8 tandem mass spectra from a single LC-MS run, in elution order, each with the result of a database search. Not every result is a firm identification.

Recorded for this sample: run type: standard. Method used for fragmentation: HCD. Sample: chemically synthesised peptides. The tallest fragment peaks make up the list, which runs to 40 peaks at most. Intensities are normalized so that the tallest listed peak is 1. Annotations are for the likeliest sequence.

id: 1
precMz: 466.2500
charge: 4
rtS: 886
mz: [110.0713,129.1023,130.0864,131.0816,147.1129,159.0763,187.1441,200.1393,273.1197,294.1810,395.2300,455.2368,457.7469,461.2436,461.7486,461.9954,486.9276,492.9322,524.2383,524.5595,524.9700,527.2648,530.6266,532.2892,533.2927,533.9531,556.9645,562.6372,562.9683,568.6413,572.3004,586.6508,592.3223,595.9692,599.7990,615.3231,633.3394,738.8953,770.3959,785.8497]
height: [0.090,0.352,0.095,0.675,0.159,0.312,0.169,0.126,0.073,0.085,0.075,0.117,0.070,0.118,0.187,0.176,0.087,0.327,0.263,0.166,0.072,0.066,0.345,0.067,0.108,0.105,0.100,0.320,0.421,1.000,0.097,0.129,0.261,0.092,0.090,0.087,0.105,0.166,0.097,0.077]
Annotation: 147.1129 is y1 +K, 294.1810 is y2 +F, 395.2300 is y3 +T, 532.2892 is y4 +H, 633.3394 is y5 +T, 770.3959 is y6 +H, 455.2368 is y11(3+), 738.8953 is y12(2+) +I, 492.9322 is y12(3+), 530.6266 is y13(3+) +L, 568.6413 is y14(3+) +N, 592.3223 is y15(3+) +A, 159.0763 is b2 +SA, 273.1197 is b3 +N, 615.3231 is b11(2+), 129.1023 is y1-18, 130.0864 is y1-17, 527.2648 is y9-17(2+), 131.0816 is a2, 461.7486 is parent-18(4+), 461.9954 is parent-17(4+), 110.0713 is immonium H
Leading candidate: SANLIRHQATHTHTFK (firm, 99%)
Modified residues: none
Precursor mass error: +0.1 ppm

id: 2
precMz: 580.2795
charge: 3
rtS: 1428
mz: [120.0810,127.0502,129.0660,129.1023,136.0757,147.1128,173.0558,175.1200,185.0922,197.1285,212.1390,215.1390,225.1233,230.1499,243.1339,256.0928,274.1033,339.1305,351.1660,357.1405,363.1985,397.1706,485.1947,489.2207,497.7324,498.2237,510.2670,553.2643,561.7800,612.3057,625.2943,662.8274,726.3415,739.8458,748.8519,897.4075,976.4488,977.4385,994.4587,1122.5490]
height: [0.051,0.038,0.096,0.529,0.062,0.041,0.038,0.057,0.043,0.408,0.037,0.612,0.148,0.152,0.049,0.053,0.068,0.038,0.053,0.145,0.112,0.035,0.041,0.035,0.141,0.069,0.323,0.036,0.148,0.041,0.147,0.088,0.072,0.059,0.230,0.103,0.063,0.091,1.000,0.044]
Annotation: 175.1200 is y1 +R, 363.1985 is y3 +ST, 510.2670 is y4 +F, 625.2943 is y5 +D, 726.3415 is y6 +T, 897.4075 is y8 +GN, 994.4587 is y9 +P, 497.7324 is y9(2+), 1122.5490 is y10 +K, 561.7800 is y10(2+), 612.3057 is y11(2+) +T, 662.8274 is y12(2+) +T, 748.8519 is y14(2+) +GD, 243.1339 is b2 +EI, 976.4488 is y9-18, 977.4385 is y9-17, 489.2207 is y9-17(2+), 553.2643 is y10-17(2+), 739.8458 is y14-18(2+), 225.1233 is b2-18, 397.1706 is b4-18, 498.2237 is b5-18, 215.1390 is a2, 173.0558 is GD internal, 212.1390 is TK-18 internal, 230.1499 is TK internal, 256.0928 is GDT-18 internal, 274.1033 is GDT internal, 120.0810 is immonium F
Leading candidate: EIGDTTKPGNTDFSTR (firm, 99%)
Modified residues: none
Precursor mass error: -0.2 ppm

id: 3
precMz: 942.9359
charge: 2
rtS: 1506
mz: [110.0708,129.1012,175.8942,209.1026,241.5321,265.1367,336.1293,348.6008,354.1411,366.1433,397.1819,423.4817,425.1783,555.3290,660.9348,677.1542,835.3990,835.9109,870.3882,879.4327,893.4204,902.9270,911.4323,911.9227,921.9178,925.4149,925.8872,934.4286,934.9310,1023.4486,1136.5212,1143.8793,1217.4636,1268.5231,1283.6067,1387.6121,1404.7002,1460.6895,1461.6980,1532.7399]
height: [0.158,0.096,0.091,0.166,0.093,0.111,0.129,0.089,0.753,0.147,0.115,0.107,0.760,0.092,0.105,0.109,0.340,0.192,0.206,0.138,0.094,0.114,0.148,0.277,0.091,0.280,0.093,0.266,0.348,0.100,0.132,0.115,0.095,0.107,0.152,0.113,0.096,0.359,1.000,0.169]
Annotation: 893.4204 is y7, 1460.6895 is y12, 354.1411 is b3 +SEH, 425.1783 is b4 +A, 129.1012 is y1-18, 336.1293 is b3-18, 397.1819 is a4, 934.4286 is parent-17(2+), 110.0708 is immonium H, 934.9310 is parent-17(2+)+i
Leading candidate: SEHAPEVLEEAC[Carbamidomethyl]KEEK (tentative, 60%)

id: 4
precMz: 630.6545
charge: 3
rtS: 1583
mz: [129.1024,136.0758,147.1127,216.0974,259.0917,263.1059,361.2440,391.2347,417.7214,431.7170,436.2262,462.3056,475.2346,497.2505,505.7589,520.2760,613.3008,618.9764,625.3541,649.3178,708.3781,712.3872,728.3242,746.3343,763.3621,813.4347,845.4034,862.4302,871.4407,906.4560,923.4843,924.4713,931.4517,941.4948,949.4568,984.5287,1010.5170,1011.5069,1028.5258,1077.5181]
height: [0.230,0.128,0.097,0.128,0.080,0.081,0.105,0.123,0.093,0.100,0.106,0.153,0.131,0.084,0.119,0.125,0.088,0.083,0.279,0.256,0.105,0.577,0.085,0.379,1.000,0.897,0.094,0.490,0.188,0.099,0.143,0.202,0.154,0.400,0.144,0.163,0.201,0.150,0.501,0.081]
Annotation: 147.1127 is y1 +K, 361.2440 is y3 +TI, 625.3541 is y5 +YT, 712.3872 is y6 +S, 813.4347 is y7 +T, 941.4948 is y8 +Q, 1028.5258 is y9 +S, 391.2347 is b3 +KYV, 520.2760 is b4 +E, 649.3178 is b5 +E, 763.3621 is b6 +N, 862.4302 is b7 +V, 431.7170 is b7(2+), 949.4568 is b8 +S, 475.2346 is b8(2+), 1077.5181 is b9 +Q, 129.1024 is y1-18, 923.4843 is y8-18, 924.4713 is y8-17, 1010.5170 is y9-18, 1011.5069 is y9-17, 505.7589 is y9-18(2+), 746.3343 is b6-17, 845.4034 is b7-17, 931.4517 is b8-18, 216.0974 is SQ internal, 259.0917 is EE internal, 136.0758 is immonium Y
Leading candidate: KYVEENVSQTSYTTIK (firm, 99%)
Modified residues: none
Precursor mass error: -0.1 ppm

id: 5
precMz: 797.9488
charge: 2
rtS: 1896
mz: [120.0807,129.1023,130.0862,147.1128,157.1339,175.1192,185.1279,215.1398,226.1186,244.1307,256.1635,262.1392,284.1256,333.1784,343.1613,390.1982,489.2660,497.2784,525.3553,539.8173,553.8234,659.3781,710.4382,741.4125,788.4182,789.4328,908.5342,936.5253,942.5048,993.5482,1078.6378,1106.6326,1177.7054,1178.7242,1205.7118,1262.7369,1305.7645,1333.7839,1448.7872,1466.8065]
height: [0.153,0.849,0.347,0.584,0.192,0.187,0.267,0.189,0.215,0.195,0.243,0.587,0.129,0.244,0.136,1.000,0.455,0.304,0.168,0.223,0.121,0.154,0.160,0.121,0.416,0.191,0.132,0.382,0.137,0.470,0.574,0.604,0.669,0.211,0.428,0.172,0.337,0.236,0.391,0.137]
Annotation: 147.1128 is y1 +K, 262.1392 is y2 +D, 333.1784 is y3 +A, 390.1982 is y4 +G, 489.2660 is y5 +V, 659.3781 is y7 +GL, 788.4182 is y8 +E, 942.5048 is y10 +GP, 741.4125 is y15(2+), 185.1279 is b2 +LA, 256.1635 is b3 +A, 525.3553 is b5 +LR, 710.4382 is b7 +QG, 936.5253 is b9 +PE, 993.5482 is b10 +G, 497.2784 is b10(2+), 1106.6326 is b11 +L, 553.8234 is b11(2+), 1205.7118 is b12 +V, 1262.7369 is b13 +G, 1333.7839 is b14 +A, 1448.7872 is b15 +D, 129.1023 is y1-18, 130.0862 is y1-17, 244.1307 is y2-18, 157.1339 is a2, 908.5342 is a9, 1078.6378 is a11, 1177.7054 is a12, 1305.7645 is a14, 789.4328 is parent-17(2+), 284.1256 is GPE internal, 343.1613 is VGAD internal
Leading candidate: LAALRQGPEGLVGADK (firm, 99%)
Modified residues: none
Precursor mass error: -0.5 ppm

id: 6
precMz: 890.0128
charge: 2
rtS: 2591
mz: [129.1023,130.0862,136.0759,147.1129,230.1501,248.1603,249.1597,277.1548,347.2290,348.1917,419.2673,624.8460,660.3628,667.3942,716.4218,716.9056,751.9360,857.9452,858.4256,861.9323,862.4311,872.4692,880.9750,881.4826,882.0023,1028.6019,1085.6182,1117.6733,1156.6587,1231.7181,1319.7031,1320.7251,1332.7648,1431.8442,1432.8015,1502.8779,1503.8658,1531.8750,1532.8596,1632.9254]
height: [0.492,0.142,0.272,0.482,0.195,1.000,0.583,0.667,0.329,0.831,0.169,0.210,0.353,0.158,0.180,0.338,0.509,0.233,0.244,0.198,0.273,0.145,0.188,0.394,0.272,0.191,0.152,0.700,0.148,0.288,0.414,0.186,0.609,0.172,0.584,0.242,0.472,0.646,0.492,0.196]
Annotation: 147.1129 is y1 +K, 248.1603 is y2 +T, 347.2290 is y3 +V, 1117.6733 is y10, 1231.7181 is y11 +N, 1332.7648 is y12 +T, 1431.8442 is y13 +V, 716.4218 is y13(2+), 1502.8779 is y14 +A, 751.9360 is y14(2+), 277.1548 is b2 +YL, 348.1917 is b3 +A, 1028.6019 is b9, 624.8460 is b11(2+) +YG, 1319.7031 is b12 +A, 660.3628 is b12(2+), 1432.8015 is b13 +L, 716.9056 is b13(2+), 1531.8750 is b14 +V, 1632.9254 is b15 +T, 129.1023 is y1-18, 130.0862 is y1-17, 230.1501 is y2-18, 249.1597 is a2, 1503.8658 is a14, 881.4826 is parent-17(2+), 136.0759 is immonium Y
Leading candidate: YLAVTNPLRYGALVTK (firm, 99%)
Modified residues: none
Precursor mass error: +1.1 ppm

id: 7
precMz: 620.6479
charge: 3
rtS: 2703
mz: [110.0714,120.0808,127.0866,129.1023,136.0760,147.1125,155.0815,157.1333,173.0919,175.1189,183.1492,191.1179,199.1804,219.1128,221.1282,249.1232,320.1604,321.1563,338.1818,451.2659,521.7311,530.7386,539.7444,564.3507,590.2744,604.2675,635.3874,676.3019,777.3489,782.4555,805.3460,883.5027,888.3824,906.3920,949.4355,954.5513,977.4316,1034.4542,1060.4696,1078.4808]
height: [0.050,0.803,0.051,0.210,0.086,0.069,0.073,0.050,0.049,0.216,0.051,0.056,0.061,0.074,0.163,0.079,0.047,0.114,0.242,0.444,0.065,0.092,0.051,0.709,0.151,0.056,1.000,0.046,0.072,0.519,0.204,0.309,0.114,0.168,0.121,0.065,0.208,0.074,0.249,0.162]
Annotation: 175.1189 is y1 +R, 338.1818 is y2 +Y, 451.2659 is y3 +L, 564.3507 is y4 +L, 635.3874 is y5 +A, 782.4555 is y6 +F, 883.5027 is y7 +T, 676.3019 is b6, 805.3460 is b7 +E, 906.3920 is b8 +T, 977.4316 is b9 +A, 1078.4808 is b10 +T, 539.7444 is b10(2+), 321.1563 is y2-17, 888.3824 is b8-18, 1060.4696 is b10-18, 530.7386 is b10-18(2+), 604.2675 is b11-18(2+), 777.3489 is a7, 949.4355 is a9, 155.0815 is TA-18 internal, 173.0919 is TA internal, 191.1179 is FA-28 internal, 219.1128 is FA internal, 221.1282 is TF-28 internal, 249.1232 is TF internal, 320.1604 is ATF internal, 120.0808 is immonium F, 136.0760 is immonium Y
Leading candidate: GGFEREETATFALLYR (firm, 99%)
Modified residues: none
Precursor mass error: +0.3 ppm

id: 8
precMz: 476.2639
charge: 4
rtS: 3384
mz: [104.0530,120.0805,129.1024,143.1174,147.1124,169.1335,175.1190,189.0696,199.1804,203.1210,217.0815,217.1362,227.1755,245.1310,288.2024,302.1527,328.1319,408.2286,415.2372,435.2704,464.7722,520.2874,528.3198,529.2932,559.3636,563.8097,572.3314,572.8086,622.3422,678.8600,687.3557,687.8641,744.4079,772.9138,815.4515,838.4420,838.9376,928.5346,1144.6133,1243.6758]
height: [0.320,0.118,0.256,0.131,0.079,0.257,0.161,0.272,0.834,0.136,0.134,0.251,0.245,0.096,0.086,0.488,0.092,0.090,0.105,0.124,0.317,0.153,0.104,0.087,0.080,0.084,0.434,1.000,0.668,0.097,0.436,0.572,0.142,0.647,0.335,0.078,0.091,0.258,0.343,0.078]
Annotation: 175.1190 is y1 +R, 288.2024 is y2 +L, 435.2704 is y3 +F, 572.3314 is y4 +H, 687.3557 is y5 +D, 815.4515 is y6 +K, 408.2286 is y6(2+), 928.5346 is y7 +L, 464.7722 is y7(2+), 529.2932 is y8(2+) +E, 1144.6133 is y9 +S, 572.8086 is y9(2+), 1243.6758 is y10 +V, 622.3422 is y10(2+), 687.8641 is y11(2+) +M, 744.4079 is y12(2+) +L, 772.9138 is y13(2+) +G, 838.4420 is y14(2+) +M, 227.1755 is b2 +LL, 415.2372 is b4 +MG, 528.3198 is b5 +L, 520.2874 is y8-18(2+), 678.8600 is y11-18(2+), 199.1804 is a2, 189.0696 is MG internal, 217.0815 is SE internal, 217.1362 is LM-28 internal, 245.1310 is LM internal, 302.1527 is LMG internal, 104.0530 is immonium M, 120.0805 is immonium F, 838.9376 is y14(2+)+i
Leading candidate: LLMGLMVSELKDHFLR (firm, 99%)
Modified residues: none
Precursor mass error: -0.1 ppm